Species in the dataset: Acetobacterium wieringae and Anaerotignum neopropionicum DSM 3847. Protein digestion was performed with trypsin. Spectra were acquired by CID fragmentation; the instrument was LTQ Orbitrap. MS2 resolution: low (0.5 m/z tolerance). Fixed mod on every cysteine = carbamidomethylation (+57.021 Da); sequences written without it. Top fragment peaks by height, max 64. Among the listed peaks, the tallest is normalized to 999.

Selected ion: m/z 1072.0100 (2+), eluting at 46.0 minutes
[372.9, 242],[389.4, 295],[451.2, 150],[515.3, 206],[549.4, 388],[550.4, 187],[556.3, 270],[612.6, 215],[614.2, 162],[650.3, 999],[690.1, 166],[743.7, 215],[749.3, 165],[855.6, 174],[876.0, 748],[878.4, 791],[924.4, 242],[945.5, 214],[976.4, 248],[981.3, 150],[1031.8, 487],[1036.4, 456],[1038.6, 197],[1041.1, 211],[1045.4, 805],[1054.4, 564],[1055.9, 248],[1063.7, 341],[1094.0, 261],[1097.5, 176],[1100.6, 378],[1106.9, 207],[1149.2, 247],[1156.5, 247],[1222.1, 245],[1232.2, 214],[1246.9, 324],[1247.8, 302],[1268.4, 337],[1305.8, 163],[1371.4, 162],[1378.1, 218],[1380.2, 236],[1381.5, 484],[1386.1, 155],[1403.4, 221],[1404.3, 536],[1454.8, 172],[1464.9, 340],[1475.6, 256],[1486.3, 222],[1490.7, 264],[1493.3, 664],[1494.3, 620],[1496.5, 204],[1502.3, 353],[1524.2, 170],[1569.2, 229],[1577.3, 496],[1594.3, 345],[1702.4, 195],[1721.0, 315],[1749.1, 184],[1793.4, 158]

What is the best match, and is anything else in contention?
AFLTEEALTSMAEVTCGNAK (0.99)

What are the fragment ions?
y6 at 650.3 | y8 at 878.4 | y13 at 1381.5 | y19 2+ at 1036.4 | y5 at 549.4 | y12 at 1268.4 | y4 at 389.4 | b14-H2O at 1475.6 | b9 at 976.4 | y5 isotope at 550.4 | y7 at 749.3

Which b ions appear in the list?
b9.